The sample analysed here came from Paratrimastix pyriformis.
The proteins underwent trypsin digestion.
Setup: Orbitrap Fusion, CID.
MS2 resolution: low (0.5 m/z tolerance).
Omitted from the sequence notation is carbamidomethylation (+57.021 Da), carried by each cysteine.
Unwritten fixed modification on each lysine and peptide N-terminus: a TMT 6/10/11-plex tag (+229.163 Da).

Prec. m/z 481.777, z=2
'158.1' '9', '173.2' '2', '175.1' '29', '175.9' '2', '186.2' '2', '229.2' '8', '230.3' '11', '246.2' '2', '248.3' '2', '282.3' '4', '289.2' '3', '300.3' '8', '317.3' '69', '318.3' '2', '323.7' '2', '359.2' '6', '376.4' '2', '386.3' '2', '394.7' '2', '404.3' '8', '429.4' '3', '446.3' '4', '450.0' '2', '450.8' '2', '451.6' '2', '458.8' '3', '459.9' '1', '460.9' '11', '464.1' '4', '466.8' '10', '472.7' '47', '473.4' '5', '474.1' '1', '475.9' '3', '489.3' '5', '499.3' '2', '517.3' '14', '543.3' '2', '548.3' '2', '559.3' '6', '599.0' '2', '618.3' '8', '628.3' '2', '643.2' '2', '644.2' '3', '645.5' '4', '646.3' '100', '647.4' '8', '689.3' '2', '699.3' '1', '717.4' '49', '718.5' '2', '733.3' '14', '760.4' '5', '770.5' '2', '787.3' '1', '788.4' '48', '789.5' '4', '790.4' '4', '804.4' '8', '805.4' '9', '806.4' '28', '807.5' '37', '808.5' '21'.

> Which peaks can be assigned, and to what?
{"175.1": "y1 +R", "446.3": "y4 +EAA", "559.3": "y5 +I", "646.3": "y6 +S", "404.3": "b2 +SS", "517.3": "b3 +I", "717.4": "b5 +EA", "788.4": "b6 +A", "158.1": "y1-NH3", "386.3": "b2-H2O", "499.3": "b3-H2O", "770.5": "b6-H2O", "289.2": "a1", "376.4": "a2", "489.3": "a3", "618.3": "a4", "760.4": "a6", "317.3": "y3 or b1", "472.7": "precursor-H2O++", "647.4": "y6 13C", "718.5": "b5 13C", "789.5": "b6 13C"}

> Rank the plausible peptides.
SSIEAAR (very high)

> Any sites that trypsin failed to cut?
Count: 0.

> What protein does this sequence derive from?
Eukaryotic translation initiation factor 2 subunit alpha (PAPYR_1925, A0ABQ8UTP2), residues 254 to 260.

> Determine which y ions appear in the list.
y1, y4, y5 and y6.